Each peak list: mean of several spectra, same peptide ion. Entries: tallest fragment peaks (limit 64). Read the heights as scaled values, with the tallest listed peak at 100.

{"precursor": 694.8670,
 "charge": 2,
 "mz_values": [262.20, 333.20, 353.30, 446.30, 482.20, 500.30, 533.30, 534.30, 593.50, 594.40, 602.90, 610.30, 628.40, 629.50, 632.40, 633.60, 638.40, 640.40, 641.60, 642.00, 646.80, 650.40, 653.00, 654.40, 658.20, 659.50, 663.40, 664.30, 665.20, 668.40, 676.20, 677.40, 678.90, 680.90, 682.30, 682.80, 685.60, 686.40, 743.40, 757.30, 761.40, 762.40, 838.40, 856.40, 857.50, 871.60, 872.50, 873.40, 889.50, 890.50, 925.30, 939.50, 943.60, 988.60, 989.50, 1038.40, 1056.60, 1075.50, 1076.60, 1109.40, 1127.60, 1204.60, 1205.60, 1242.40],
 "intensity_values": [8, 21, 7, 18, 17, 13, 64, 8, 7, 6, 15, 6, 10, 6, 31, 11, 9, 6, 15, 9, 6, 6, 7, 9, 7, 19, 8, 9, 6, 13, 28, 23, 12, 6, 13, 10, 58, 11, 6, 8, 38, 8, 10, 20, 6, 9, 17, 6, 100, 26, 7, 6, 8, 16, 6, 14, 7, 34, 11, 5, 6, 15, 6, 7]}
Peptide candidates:
- LAESVQEVSIADK [99%]
Formula: C59H101N15O23 | Matched intensity: 68% | Protein's organism: Schizosaccharomyces pombe
Fragment matches: 262.20 y2, 333.20 y3, 446.30 y4, 482.20 b5-18, 500.30 b5, 533.30 y5, 534.30 y5 iso1, 602.90 y11(2+), 610.30 b6-18, 628.40 b6, 632.40 y6, 633.60 y6 iso1, 638.40 y12(2+), 685.60 prec-18(2+), 743.40 y7-18, 757.30 b7, 761.40 y7, 762.40 y7 iso1, 838.40 b8-18, 856.40 b8, 857.50 b8 iso1, 872.50 y8-17, 873.40 y8-17 iso1, 889.50 y8, 890.50 y8 iso1, 943.60 b9, 988.60 y9, 989.50 y9 iso1, 1056.60 b10, 1075.50 y10, 1076.60 y10 iso1, 1127.60 b11, 1204.60 y11, 1205.60 y11 iso1

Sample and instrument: The sample was taken from Schizosaccharomyces pombe. The peptide ions were fragmented by CID. Fragments were measured at unit resolution, so match them within 0.5 m/z.